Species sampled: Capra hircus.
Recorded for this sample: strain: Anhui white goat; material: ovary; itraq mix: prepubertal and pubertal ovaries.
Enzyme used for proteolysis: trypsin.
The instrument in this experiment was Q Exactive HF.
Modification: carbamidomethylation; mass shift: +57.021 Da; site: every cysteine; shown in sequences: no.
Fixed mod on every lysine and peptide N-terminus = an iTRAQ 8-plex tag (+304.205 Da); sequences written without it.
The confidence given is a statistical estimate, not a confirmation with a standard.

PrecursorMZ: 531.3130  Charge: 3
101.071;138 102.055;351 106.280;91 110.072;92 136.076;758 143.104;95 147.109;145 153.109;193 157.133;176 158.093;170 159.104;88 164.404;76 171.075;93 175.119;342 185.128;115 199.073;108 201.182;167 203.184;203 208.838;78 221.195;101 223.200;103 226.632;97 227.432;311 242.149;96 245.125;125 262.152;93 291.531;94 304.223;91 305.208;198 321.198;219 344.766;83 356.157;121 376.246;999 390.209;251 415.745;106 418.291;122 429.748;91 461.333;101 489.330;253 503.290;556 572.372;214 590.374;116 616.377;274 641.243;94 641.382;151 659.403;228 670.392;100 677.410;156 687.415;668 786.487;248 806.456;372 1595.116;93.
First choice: ALTSEVALLQSR
Assignment confidence: 99%
Competing matches: n/a
Error: -4.8 ppm
Peak identities: y1+ = 175.119 | y2+ = 262.152 | y3+ = 390.209 | y4+ = 503.290 | y5+ = 616.377 | y6+ = 687.415 | y7+ = 786.487 | b1+ = 376.246 | b2+ = 489.330 | b3+ = 590.374 | b4+ = 677.410 | b5+ = 806.456 | y1-NH3+ = 158.093 | y2-NH3+ = 245.125 | y6-NH3+ = 670.392 | b3-H2O+ = 572.372 | b4-H2O+ = 659.403 | a2+ = 461.333 | int(AL-CO) = 157.133 | int(AL) = 185.128 | int(LQ) = 242.149 | Imm-Q = 101.071 | Imm-E = 102.055